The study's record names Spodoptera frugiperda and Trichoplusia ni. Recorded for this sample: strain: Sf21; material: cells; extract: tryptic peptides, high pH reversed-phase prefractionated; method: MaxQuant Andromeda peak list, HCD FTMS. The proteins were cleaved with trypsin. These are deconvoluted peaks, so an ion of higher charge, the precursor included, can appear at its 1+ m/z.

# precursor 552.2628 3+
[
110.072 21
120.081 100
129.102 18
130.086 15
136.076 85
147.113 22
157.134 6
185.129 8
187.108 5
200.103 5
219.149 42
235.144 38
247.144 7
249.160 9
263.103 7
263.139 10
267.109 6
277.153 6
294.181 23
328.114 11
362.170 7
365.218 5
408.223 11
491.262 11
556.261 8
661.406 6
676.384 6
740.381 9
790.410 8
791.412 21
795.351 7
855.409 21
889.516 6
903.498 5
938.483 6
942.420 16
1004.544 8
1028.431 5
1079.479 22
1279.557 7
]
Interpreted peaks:
147.113  y1+
294.181  y2+
365.218  y3+
795.351  y7+
942.420  y8+
1079.479  y9+
1279.557  y11+
263.139  b2+
129.102  y1-H2O+
130.086  y1-NH3+
277.153  y2-NH3+
235.144  a2+
157.134  LA-CO internal
185.129  LA internal
263.103  FD internal
267.109  EH internal
110.072  H immonium
120.081  F immonium
136.076  Y immonium
Proposed sequence: VYLAEHFDDEAAFK 99%
Elemental formula: C77H107N17O24
Theoretical neutral mass: 1653.7675 Da
Error: -0.6 ppm
Matched intensity: 66%
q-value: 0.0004
Neutral mass: 1653.767 Da
Order taken from the database: V1-Y2, A4-E5, D8-A11